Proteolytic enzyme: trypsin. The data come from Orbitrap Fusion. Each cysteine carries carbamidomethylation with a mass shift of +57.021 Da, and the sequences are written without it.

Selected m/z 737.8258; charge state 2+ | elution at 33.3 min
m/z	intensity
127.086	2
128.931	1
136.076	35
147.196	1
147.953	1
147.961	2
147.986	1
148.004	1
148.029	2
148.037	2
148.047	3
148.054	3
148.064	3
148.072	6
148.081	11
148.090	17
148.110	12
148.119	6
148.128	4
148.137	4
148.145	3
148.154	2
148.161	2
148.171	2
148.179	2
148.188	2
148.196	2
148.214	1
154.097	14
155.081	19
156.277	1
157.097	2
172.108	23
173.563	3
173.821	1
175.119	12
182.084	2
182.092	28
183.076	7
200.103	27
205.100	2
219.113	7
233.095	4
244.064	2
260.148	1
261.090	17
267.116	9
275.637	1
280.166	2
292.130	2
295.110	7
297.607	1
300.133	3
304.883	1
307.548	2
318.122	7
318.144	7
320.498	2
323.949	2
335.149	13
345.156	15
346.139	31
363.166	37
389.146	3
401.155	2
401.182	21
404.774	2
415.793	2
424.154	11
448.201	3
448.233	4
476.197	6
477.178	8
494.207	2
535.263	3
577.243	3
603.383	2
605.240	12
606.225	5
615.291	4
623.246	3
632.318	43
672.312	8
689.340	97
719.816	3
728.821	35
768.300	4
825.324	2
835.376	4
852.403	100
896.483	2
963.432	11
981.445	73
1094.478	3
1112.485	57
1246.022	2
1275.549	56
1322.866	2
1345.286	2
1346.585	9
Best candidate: QAYMEYGPSICR, 0.99
Modified residues: only the fixed ones
Elemental formula: C63H95N17O20S2
Precursor mass error: -0.7 ppm
Explained intensity: 81%
Observed mass: 1473.637 Da
Peak labels: y1+ 175.119; y2+ 335.149; y3+ 448.233; y4+ 535.263; y5+ 632.318; y6+ 689.340; y7+ 852.403; y8+ 981.445; y9+ 1112.485; y10+ 1275.549; y11+ 1346.585; b2+ 200.103; b3+ 363.166; b4+ 494.207; b5+ 623.246; y2-NH3+ 318.122; y5-NH3+ 615.291; y6-NH3+ 672.312; y7-NH3+ 835.376; y8-H2O+ 963.432; y9-H2O+ 1094.478; b2-H2O+ 182.092; b2-NH3+ 183.076; b3-H2O+ 345.156; b3-NH3+ 346.139; b4-H2O+ 476.197; b4-NH3+ 477.178; b5-H2O+ 605.240; b5-NH3+ 606.225; b6-H2O+ 768.300; b7-H2O+ 825.324; a2+ 172.108; parent-H2O++ 728.821; GP-CO internal 127.086; GP internal 155.081; ME-CO internal 233.095; ME internal 261.090; YM-CO internal 267.116; YM internal 295.110; YGP internal 318.144; YME internal 424.154; Y immonium 136.076